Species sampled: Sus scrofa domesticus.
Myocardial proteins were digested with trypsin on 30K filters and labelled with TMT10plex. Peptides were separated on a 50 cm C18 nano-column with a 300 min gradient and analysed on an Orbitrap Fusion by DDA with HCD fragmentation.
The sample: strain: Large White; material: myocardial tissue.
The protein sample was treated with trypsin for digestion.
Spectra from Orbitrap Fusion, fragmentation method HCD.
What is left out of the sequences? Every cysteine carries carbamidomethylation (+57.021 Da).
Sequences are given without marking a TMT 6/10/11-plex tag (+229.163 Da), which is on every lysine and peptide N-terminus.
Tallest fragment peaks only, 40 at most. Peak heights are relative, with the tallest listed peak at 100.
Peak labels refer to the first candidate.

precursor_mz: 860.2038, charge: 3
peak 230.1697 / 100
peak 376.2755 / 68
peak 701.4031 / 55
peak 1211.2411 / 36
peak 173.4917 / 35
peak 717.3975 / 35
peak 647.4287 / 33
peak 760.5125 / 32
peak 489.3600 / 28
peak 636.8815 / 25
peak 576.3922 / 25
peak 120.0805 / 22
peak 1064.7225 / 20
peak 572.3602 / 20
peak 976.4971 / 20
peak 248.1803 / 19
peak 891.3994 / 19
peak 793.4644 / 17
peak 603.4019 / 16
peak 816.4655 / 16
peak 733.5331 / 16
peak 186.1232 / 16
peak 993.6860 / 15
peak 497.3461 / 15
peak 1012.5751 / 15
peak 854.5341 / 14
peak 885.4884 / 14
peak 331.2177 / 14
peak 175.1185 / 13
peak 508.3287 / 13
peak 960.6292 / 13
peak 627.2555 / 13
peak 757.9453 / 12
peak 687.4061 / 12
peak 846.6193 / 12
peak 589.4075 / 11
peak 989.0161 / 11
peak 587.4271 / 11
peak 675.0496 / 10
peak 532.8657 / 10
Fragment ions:
* 120.0805 = imm F
* 230.1697 = whole tag
* 376.2755 = y1
* 497.3461 = y4++
* 508.3287 = b5++
* 532.8657 = y5++
* 572.3602 = b6++
* 587.4271 = b1
* 589.4075 = y6++
* 636.8815 = b7++
* 701.4031 = b8++
* 733.5331 = y2
* 757.9453 = b9++
* 793.4644 = b10++
* 846.6193 = y3
* 854.5341 = precursor-NH3+++
* 993.6860 = y4
* 1064.7225 = y5
Sequence: KVESLQEEIAFLKK
Certainty: 99%
Competing matches: none
PTMs: only the fixed ones | Elemental formula: C108[13C]16H208N22[15N]4O31 | Mass error: -0.8 ppm | Explained intensity: 51% | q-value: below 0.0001 | Precursor neutral mass: 2577.590 Da